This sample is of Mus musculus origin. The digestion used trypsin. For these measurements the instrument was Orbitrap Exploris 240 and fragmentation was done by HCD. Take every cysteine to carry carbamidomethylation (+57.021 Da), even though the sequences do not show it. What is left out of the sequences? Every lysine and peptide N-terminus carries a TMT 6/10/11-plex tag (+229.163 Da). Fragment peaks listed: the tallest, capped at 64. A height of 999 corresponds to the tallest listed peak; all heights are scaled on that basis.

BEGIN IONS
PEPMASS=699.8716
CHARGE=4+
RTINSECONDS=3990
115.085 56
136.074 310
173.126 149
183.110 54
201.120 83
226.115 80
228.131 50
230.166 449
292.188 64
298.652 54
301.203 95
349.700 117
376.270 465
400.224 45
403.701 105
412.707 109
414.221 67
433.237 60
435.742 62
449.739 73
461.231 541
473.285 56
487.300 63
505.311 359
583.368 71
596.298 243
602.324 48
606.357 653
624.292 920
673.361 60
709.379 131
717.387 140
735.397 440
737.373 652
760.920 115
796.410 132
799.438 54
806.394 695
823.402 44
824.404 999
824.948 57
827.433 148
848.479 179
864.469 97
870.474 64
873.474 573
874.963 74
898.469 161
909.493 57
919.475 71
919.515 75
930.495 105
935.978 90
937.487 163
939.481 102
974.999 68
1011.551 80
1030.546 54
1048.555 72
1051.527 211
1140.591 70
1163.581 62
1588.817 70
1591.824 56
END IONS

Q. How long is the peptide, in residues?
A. The peptide is 18 residues long.

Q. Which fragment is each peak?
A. y1 +K at 376.27, y2 +E at 505.31, y3 +T at 606.36, y4 +E at 735.40, y5 +L at 848.48, y6 +A at 919.52, y7 +E at 1048.56, y8 +D at 1163.58, y9^2 +K at 760.92, y10^2 +Q at 824.95, y11^2 +P at 873.47, y12^2 +N at 930.50, b1 +A at 301.20, b2 +C at 461.23, b3 +Y at 624.29, b4 +L at 737.37, b5 +S at 824.40, b6 +I at 937.49, b7 +N at 1051.53, b11^2 at 874.96, b12^2 +E at 939.48, b13^2 +A at 975.00, y2-18 at 487.30, y4-18 at 717.39, y7-18 at 1030.55, y11-18^2 at 864.47, b5-18 at 806.39, b6-18 at 919.48, a2 at 433.24, a3 at 596.30, a4 at 709.38, a5 at 796.41, a6 at 909.49, internal LS-28 at 173.13, internal LS-18 at 183.11, internal LS at 201.12, internal PQ at 226.12, internal IN at 228.13, internal KD at 473.29, internal PQK at 583.37, internal KDE at 602.32, internal KDEA at 673.36, internal PQKDE at 827.43, internal PQKDEA at 898.47, immonium Y at 136.07, cleaved tag at 230.17

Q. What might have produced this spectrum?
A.
1) ACYLSINPQKDEALETEK, probability 99%

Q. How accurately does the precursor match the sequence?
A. The m/z calculates to 699.8819, so the error is -14.7 ppm.

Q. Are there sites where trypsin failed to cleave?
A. 1 skipped, after K10.

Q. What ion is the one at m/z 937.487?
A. Identity of m/z 937.487: b6 - the first 6 residues (ACYLSI), charge 1+.

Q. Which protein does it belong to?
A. Beta-centractin (Actr1b, Q8R5C5), residues 221 to 238.